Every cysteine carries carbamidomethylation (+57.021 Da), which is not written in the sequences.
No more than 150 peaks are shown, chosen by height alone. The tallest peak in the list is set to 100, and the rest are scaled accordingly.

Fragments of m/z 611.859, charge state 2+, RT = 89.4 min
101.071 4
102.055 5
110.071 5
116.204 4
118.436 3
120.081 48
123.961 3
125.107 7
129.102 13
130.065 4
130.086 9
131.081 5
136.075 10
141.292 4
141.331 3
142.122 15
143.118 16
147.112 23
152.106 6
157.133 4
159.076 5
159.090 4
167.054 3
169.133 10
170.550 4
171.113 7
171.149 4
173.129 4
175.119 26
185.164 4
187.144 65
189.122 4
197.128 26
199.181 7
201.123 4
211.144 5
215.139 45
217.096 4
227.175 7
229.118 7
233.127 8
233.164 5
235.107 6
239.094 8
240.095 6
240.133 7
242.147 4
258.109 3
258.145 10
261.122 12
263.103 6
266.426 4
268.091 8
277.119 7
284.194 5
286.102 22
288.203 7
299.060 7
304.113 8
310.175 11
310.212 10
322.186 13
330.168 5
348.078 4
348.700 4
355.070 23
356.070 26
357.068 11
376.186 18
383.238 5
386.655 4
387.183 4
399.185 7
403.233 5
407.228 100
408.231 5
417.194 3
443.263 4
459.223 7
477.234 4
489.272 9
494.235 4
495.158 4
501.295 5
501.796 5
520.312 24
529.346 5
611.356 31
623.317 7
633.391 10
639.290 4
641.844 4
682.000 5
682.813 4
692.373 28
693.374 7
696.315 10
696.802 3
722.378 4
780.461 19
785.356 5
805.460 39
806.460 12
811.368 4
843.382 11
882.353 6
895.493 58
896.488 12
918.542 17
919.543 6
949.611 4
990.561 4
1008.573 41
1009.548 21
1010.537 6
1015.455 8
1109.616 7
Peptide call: LTLN(deam)FILPYK
Probability: 0.99
Mods: deamidation on N4 | Calculated mass: 1221.7009 Da | Matched intensity: 47% | Bond coverage: 9 of 9 | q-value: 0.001 | Source protein: ATP synthase F1 complex delta/epsilon subunit N-terminal domain-containing protein (Mp_7g19560, A0AAF6C1H2) | Organism: Marchantia polymorpha | Precursor neutral mass: 1221.703 Da | Residues whose order the peaks leave open: none
What each peak is:
| m/z | ion |
|---|---|
| 407.23 | y3 |
| 187.14 | a2 |
| 895.49 | y7 |
| 120.08 | immonium F |
| 215.14 | b2 |
| 1008.57 | y8 |
| 197.13 | b2-H2O |
| 520.31 | y4 |
| 147.11 | y1 |
| 780.46 | y6 |
| 376.19 | int(LN(deam)F) |
| 129.10 | y1-H2O |
| 261.12 | int(PY) |
| 310.18 | y2 |
| 310.21 | b3-H2O |
| 633.39 | y5 |
| 136.08 | immonium Y |
| 130.09 | y1-NH3 |
| 489.27 | int(LN(deam)FI) |
| 233.13 | int(PY-CO) |
| 199.18 | int(IL-CO) |
| 1109.62 | y9 |
| 229.12 | int(LN(deam)) |
| 227.18 | int(IL) |
| 235.11 | int(N(deam)F-CO) |
| 263.10 | int(N(deam)F) |
| 211.14 | int(LP) |
| 408.23 | y3 isotope |
| 477.23 | int(TLN(deam)F) |
| 201.12 | int(LN(deam)-CO) |

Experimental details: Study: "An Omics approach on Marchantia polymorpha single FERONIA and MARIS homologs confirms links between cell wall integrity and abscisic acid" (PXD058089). Sample organism: Marchantia polymorpha. Sample details: run type: fraction series; material: thallus with rhizoids; pooled conditions: Tak-1, Tak-2, Mpfer-1, Mpmri-1; extract: strong cation exchange fractionation; fraction: SCX fraction 8. The proteins underwent trypsin digestion. The peptide ions were fragmented by HCD; the mass spectrometer was Q Exactive Plus.